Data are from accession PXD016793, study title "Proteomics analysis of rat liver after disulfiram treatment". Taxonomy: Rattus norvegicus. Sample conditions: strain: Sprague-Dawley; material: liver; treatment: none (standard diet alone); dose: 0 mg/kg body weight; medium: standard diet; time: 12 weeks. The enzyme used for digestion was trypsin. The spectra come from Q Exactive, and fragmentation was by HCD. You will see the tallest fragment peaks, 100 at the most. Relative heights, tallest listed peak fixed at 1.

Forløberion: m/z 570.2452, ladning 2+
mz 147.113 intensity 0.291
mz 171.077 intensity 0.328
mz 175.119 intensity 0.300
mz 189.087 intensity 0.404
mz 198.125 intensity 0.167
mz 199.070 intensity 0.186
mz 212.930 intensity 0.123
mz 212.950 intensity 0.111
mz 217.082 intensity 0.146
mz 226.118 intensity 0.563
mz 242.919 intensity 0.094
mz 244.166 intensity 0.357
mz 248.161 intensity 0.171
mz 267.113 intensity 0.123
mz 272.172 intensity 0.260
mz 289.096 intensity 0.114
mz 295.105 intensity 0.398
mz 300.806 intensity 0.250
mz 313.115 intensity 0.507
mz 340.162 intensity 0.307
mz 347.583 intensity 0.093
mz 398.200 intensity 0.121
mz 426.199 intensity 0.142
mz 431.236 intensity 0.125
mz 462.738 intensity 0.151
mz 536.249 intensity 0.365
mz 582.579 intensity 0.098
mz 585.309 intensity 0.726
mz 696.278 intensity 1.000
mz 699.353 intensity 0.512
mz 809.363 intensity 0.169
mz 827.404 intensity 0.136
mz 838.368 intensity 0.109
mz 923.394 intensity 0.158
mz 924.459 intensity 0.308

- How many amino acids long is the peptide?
  9 residues.

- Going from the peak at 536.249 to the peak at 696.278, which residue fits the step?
  Observed 160.029, residue mass 160.031, matched to cysteine (C) with carbamidomethylation.

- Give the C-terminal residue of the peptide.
  K (lysine).

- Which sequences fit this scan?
  1) ESNLC[Carbamidomethyl]C[Carbamidomethyl]QTK	secure

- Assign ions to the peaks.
  696.278 is y5 | 313.115 is b3-H2O | 189.087 is a2 | 536.249 is y4 | 147.113 is y1 | 199.070 is b2-H2O | 248.161 is y2 | 809.363 is y6 | 217.082 is b2 | 426.199 is b4-H2O